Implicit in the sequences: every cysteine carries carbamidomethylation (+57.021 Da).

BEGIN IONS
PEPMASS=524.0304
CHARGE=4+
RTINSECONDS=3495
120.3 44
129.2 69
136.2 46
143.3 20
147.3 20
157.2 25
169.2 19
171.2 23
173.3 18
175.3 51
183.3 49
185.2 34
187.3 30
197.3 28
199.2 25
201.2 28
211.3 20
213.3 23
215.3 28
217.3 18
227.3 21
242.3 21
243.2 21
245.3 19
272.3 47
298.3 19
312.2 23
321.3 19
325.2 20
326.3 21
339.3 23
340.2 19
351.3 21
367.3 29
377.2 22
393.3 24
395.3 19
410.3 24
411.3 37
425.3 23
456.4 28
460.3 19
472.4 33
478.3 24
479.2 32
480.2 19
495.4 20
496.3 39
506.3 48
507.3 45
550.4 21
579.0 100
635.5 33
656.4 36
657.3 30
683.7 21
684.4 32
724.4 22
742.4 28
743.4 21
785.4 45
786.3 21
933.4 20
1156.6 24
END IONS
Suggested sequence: AGLTLGVDPLGGSGIEYW[Trp->Kynurenin]KR, probability 85% / another sequence or form, probability 15%
Mods: oxidation to kynurenine on W18
Bonds covered: 10 of 19
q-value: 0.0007
Protein: Phosphoglucomutase (pgm, P36938)
Organism: Escherichia coli
Stretches of unproven order: A1-G2, T4-L5, G6-P9, G12-S13, G14-I15, Y17-K19
Ions assigned: b2 129.2 | immonium Y 136.2 | y1-H2O 157.2 | y1 175.3 | b3 242.3 | b4-H2O 325.2 | y5(2+) 393.3 | b5 456.4 | y7(2+) 478.3 | b6-H2O 495.4 | y9(2+) 550.4 | y10(2+) 579.0 | y11(2+) 635.5 | y4 656.4 | y5 785.4 | y5+i 786.3 | y10 1156.6

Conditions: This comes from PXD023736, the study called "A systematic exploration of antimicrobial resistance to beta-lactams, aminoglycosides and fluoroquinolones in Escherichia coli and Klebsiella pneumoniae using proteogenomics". The sample analysed here came from Escherichia coli. Conditions of this sample: material: cell pellet; medium: Mueller-Hinton II broth; time: overnight culture. The proteins had been digested by trypsin. Acquired on Orbitrap Fusion Lumos with HCD. Fragments were measured at unit resolution, so match them within 0.5 m/z.